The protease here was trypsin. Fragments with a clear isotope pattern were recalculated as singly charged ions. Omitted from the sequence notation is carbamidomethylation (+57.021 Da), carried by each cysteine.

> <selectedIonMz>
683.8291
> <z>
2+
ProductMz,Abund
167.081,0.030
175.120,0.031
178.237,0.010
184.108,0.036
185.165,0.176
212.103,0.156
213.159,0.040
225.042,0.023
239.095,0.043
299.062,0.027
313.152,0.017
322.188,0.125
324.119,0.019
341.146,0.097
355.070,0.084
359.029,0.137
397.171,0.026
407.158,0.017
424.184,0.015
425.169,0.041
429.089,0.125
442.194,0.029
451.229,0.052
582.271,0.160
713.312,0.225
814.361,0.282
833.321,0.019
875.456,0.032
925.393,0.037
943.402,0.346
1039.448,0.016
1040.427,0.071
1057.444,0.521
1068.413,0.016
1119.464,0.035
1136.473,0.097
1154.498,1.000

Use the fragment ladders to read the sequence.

The precursor at m/z 683.8291 with charge 2+ has a neutral mass of 1365.644 Da.

y ladder (C-terminus first), start = water + proton (19.018):
y1 175.120: +156.102 = R
y2 322.188: +147.068 = F
y3 451.229: +129.041 = E
y4 582.271: +131.042 = M
y5 713.312: +131.041 = M
y6 814.361: +101.049 = T
y7 943.402: +129.041 = E
y8 1057.444: +114.042 = N
y9 1154.498: +97.054 = P
Gap between the last y ion and the whole peptide (MH+): 212.15 = tentatively L/I + V, order unknown

Putting the steps together: [212.15 Da]PNETMMEFR. This is not a full sequence.

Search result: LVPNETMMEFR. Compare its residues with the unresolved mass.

212.15: LV, 212.152 by calculation
Its calculated mass is 1365.642 Da, and the precursor gives 1365.644.

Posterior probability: 99%
What each peak is:
175.120	y1
184.108	PN-28 internal
185.165	a2
212.103	PN internal
213.159	b2
322.188	y2
341.146	PNE internal
442.194	PNET internal
451.229	y3
582.271	y4
713.312	y5
814.361	y6
925.393	y7-18
943.402	y7
1040.427	y8-17
1057.444	y8
1154.498	y9